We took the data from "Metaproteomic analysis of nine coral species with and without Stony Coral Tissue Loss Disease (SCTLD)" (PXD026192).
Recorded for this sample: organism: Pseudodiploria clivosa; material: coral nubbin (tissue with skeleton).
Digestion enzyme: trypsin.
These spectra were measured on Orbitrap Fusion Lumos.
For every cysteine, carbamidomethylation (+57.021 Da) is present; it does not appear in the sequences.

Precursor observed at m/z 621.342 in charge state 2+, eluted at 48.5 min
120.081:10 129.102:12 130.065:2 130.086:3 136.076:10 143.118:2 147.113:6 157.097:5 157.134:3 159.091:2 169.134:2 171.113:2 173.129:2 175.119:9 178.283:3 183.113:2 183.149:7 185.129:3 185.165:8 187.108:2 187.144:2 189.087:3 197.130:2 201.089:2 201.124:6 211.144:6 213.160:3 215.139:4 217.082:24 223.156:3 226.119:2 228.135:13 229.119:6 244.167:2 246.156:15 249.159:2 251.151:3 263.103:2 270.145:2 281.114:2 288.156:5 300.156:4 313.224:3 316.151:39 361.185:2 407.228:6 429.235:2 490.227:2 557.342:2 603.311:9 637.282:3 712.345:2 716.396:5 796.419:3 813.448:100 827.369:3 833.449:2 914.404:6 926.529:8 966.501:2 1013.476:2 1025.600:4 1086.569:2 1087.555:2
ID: TN(deam)VIPIIEDAR
ID confidence: 98%
Mods: deamidation on N2 | Theoretical neutral mass: 1240.6663 Da | Bonds covered: 9 of 10 | Residues whose order the peaks leave open: T1-N2
Peak identities:
175.119 → y1
183.149 → internal-IP-CO
185.165 → internal-VI-CO
189.087 → a2
211.144 → internal-IP
213.160 → internal-VI
217.082 → b2
246.156 → y2
288.156 → a3
316.151 → b3
361.185 → y3
407.228 → y7++
429.235 → b4
490.227 → y4
603.311 → y5
716.396 → y6
796.419 → y7-NH3
813.448 → y7
926.529 → y8
1025.600 → y9